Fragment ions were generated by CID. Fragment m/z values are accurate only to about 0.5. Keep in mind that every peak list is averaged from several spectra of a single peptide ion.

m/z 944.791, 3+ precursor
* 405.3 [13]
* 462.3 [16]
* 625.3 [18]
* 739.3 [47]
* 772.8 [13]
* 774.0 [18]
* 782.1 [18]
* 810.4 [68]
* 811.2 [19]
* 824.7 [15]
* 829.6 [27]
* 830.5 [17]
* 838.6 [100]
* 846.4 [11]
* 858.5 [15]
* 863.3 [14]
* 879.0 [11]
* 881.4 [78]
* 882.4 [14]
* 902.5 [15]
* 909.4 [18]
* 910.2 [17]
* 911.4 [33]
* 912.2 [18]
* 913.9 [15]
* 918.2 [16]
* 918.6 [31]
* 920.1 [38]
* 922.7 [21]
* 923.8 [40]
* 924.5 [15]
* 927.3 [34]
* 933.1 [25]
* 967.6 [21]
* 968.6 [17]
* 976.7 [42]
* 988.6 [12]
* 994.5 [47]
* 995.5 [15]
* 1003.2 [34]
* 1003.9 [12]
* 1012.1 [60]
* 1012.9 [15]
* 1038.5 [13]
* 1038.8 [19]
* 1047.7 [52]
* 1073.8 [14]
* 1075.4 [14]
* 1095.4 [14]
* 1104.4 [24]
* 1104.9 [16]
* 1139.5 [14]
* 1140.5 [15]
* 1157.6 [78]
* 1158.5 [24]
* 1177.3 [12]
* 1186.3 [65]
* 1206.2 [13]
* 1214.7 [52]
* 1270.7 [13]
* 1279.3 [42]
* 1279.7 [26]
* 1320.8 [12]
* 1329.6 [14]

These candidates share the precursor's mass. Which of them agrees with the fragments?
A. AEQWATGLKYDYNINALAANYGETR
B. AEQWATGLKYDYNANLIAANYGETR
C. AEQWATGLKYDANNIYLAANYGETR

C: AEQWATGLKYDANNIYLAANYGETR. Totals of matched b and y ions: 19 for A, 20 for B and 23 for C.

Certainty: 0.99
Ions assigned:
838.6,b15(2+)
881.4,y8
1157.6,y10
810.4,y7
1186.3,b21(2+)
1012.1,b18(2+)
1047.7,b19(2+)
1214.7,b22(2+)
739.3,y6
994.5,y9
1279.3,b23(2+)
976.7,b17(2+)
920.1,b16(2+)
1003.2,b18-18(2+)
1104.4,b20(2+)
1158.5,y10+i
967.6,b17-18(2+) or b9-18
782.1,b14(2+)
625.3,y5
462.3,y4
995.5,y9+i
924.5,y16(2+)
1140.5,y10-17
1073.8,y19(2+)
1329.6,b24(2+)
882.4,y8+i
1270.7,y11
405.3,y3
1038.5,b19-18(2+)
988.6,y17(2+)
1320.8,b24-18(2+)
1177.3,b21-18(2+)